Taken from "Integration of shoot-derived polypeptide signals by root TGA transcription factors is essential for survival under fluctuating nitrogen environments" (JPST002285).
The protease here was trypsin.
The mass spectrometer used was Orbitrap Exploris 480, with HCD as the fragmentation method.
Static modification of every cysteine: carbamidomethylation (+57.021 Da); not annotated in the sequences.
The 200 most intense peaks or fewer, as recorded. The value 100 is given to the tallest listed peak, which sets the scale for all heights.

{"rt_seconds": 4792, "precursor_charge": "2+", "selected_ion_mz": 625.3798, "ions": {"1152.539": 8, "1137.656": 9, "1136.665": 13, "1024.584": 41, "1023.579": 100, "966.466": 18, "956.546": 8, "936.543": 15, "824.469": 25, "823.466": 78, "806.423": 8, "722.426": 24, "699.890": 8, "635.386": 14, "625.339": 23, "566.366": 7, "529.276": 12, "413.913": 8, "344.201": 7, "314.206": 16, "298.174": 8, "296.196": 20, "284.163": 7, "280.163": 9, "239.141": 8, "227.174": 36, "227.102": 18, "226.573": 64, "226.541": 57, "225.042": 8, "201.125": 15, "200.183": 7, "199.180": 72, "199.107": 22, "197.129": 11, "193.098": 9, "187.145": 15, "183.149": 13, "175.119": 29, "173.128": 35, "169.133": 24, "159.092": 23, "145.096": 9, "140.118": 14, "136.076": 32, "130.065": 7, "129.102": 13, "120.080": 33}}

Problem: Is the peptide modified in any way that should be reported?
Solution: No modification to report.

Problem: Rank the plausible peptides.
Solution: ILSITSFSIIR
Posterior probability: 99%

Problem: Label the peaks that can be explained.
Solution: 175.119 y1+, 635.386 y5+, 823.466 y7+, 936.543 y8+, 1023.579 y9+, 1136.665 y10+, 227.174 b2+, 314.206 b3+, 296.196 b3-H2O+, 199.180 a2+, 173.128 internal-LS-CO, 201.125 internal-LS, 120.080 F immonium, 200.183 a2+ isotope, 824.469 y7+ isotope, 1024.584 y9+ isotope

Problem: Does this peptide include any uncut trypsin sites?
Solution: None were missed.

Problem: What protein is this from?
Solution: MATH domain-containing protein (AXX17_At5g26290, A0A178UI02), residues 62 to 72 (not unique: other genes encoding it, 4).

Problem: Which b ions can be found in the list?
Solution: b2 and b3.